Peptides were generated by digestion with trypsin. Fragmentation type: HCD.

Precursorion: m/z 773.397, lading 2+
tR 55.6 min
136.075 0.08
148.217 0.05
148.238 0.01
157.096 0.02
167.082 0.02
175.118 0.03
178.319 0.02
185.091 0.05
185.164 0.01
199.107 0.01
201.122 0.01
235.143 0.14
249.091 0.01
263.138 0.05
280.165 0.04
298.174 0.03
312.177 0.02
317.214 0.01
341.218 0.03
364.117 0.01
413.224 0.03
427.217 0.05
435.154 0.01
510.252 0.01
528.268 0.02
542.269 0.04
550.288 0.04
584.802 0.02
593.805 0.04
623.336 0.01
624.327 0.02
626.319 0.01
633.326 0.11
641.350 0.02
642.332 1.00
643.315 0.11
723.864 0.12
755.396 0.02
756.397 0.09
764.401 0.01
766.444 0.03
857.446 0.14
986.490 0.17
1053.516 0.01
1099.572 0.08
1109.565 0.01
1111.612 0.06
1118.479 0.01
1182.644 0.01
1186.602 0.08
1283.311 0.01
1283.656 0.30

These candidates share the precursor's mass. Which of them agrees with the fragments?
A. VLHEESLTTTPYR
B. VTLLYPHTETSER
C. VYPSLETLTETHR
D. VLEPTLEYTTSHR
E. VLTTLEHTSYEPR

C

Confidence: 99%
Ions assigned: 136.08 = Y immonium, 157.10 = int PS-CO, 167.08 = int PS-H2O, 175.12 = y1, 185.09 = int PS, 201.12 = int SL, 235.14 = a2, 263.14 = b2, 280.17 = int PSL-H2O, 298.17 = int PSL, 312.18 = y2, 413.22 = y3, 427.22 = int PSLE, 528.27 = int PSLET, 542.27 = y4, 550.29 = y9++, 584.80 = y10-H2O++, 593.81 = y10++, 633.33 = y11-H2O++, 641.35 = int PSLETL, 642.33 = y11++, 643.32 = y5, 723.86 = y12++, 756.40 = y6, 857.45 = y7, 986.49 = y8, 1099.57 = y9, 1186.60 = y10, 1283.66 = y11